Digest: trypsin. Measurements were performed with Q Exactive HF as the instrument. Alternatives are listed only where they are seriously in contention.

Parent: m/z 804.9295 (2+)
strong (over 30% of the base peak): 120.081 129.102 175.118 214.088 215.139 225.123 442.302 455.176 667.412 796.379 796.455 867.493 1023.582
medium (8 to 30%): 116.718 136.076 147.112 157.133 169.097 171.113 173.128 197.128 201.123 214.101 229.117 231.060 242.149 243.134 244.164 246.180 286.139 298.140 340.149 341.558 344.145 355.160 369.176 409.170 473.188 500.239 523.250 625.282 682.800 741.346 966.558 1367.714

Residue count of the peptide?
Residue count: 16.

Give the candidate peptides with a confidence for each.
EIDDLGVAEGPAPVVK
Assignment confidence: confident, 99%

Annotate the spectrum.
867.493  y9
1023.582  y11
667.412  y7
442.302  y4
129.102  y1-H2O
796.455  y8
215.139  a2
455.176  b4-H2O
225.123  b2-H2O
147.112  y1
340.149  b3-H2O
246.180  y2
344.145  internal IDD
201.123  internal ID-CO
473.188  b4
243.134  b2
229.117  internal ID
966.558  y10
197.128  internal PV
169.097  internal PA
286.139  internal DLG
355.160  internal AEGP
625.282  b6-H2O
231.060  internal DD
171.113  internal LG

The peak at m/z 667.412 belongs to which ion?
The identity of the m/z 667.412 peak is y7: the last 7 residues (GPAPVVK), charge 1+.

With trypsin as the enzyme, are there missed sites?
None were missed.

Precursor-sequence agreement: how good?
Referenced to the computed m/z of 804.9276, the error is +2.4 ppm.